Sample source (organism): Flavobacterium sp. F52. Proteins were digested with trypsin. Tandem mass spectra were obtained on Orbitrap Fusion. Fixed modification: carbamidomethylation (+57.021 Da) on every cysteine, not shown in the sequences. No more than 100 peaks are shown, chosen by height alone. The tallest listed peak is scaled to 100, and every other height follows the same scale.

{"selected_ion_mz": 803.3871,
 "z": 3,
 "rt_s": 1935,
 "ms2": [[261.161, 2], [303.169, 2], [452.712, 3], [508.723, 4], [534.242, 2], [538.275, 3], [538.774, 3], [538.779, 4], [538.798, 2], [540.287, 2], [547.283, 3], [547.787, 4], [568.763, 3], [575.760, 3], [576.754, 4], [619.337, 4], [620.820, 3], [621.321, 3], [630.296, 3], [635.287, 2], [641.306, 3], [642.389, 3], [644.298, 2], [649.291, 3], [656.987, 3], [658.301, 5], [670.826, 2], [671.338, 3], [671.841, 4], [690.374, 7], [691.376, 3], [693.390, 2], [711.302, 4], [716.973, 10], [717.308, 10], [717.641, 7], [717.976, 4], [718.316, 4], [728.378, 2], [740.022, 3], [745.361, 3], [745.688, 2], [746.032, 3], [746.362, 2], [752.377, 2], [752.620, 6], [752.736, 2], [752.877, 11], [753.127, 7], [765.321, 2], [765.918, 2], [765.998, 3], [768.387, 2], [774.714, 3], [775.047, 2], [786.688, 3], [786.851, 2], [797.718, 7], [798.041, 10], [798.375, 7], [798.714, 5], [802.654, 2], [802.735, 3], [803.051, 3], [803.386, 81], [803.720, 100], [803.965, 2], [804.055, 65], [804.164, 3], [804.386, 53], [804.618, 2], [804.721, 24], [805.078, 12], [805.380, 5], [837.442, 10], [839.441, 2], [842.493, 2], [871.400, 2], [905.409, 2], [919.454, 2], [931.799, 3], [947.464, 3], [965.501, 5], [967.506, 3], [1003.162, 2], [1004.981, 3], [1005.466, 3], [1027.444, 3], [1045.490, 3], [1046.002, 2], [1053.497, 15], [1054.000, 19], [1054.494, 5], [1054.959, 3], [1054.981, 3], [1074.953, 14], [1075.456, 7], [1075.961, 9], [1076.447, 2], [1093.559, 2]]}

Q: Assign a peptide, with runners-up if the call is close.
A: SSKPDNFQYTFQQFAENTKK
P(correct): 0.99

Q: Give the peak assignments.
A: b3 (303.17); b8 2+ (452.71); b9 2+ (534.24); y9-H2O 2+ (538.28); y9-NH3 2+ (538.77); y9 2+ (547.28); y9 2+ isotope (547.79); b10-H2O 2+ (575.76); y5 (619.34); y10 2+ (620.82); y10 2+ isotope (621.32); b11-H2O 2+ (649.29); b11 2+ (658.30); y11 2+ (671.34); y11 2+ isotope (671.84); y6 (690.37); y6 isotope (691.38); y18 3+ (745.36); y12 2+ (752.88); int(PDNFQY) (765.32); precursor-NH3 3+ (797.72); precursor 3+ (803.39); precursor 3+ isotope (803.72); precursor 3+ 2nd isotope (804.06); precursor 3+ 3rd isotope (804.39); y7 (837.44); y15 2+ (947.46); y8 (965.50); y16 2+ (1004.98); y17 2+ (1053.50); y17 2+ isotope (1054.00); y17 2+ 2nd isotope (1054.49); y9 (1093.56)